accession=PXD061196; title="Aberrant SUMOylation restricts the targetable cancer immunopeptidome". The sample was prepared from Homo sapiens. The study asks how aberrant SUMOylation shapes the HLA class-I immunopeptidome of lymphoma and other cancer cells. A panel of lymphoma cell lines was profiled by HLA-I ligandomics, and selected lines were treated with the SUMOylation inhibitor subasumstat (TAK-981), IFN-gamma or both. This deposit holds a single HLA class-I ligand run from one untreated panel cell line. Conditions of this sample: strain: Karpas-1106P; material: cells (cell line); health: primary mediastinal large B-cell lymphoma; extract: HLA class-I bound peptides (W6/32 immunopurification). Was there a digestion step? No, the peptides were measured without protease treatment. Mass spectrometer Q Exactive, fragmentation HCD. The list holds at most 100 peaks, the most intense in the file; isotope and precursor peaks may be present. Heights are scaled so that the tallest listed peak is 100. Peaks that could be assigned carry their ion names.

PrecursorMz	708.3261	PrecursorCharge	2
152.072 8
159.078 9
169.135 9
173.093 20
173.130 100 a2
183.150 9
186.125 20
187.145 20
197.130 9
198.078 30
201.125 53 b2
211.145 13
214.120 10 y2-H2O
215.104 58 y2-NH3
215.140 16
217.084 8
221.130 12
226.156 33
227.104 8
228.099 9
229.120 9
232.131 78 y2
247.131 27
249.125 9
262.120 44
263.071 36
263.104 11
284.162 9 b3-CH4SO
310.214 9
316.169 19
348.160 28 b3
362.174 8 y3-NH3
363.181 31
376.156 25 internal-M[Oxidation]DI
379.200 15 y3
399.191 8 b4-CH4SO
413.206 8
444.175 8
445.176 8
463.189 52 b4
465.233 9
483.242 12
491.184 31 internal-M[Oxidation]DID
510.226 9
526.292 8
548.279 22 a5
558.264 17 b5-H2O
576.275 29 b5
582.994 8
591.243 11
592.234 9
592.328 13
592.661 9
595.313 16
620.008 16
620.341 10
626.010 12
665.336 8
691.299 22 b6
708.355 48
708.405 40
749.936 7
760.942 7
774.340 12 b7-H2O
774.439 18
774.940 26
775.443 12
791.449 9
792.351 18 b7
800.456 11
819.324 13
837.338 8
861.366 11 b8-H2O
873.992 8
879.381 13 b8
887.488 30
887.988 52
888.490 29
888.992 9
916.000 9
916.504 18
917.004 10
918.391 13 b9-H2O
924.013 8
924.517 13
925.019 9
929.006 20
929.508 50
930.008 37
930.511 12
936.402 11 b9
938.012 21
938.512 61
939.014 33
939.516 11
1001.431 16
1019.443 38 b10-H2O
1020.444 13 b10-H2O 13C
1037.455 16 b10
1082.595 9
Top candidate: TVM[Oxidation]DIDTSGTFNV
Conf.: near certain, 99%
Modified residues: oxidation on M3
Elemental formula: C59H94N14O24S
Mass error: +6.4 ppm
Cleavages seen: 10 of 12
Protein: Peroxisomal 2,4-dienoyl-CoA reductase [(3E)-enoyl-CoA-producing] (DECR2, Q9NUI1)
Position in protein: 132-144
Species: Homo sapiens